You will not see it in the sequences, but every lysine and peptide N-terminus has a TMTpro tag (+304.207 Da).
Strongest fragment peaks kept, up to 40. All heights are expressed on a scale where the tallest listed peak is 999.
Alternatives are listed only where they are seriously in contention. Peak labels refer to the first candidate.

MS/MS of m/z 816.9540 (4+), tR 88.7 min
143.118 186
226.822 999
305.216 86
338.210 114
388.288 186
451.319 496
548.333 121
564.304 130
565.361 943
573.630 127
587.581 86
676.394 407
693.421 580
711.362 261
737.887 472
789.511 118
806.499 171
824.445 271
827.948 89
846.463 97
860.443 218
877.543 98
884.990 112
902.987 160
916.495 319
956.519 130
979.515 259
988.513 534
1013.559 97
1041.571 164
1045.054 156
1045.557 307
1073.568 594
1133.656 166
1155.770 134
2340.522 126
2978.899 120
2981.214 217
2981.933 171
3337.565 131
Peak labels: 451.32 y1 | 565.36 y2 | 693.42 y3 | 806.50 y4 | 877.54 y5 | 711.36 b4 | 824.45 b5 | 1133.66 b8 | 737.89 b11++ | 916.50 b14++ | 988.51 b16++ | 1045.05 b17++ | 1073.57 b18++ | 548.33 y2-NH3 | 676.39 y3-NH3 | 979.52 b16-H2O++ | 305.22 whole tag | 1045.56 b17++ isotope
Potential peptides: {"SFGDIPLVHGM[Oxidation]PFISGIGIEALQNK": 0.99}
PTMs: oxidation on M11; Share of listed intensity explained: 61%; Backbone bonds with an ion: 13 of 24; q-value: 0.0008; Residues the ladder does not order: S1-D4, P6-V8, H9-M11, P12-I14, S15-G16, I19-E20

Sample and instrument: Peptides were generated by digestion with trypsin. Acquisition instrument: Orbitrap Fusion Lumos.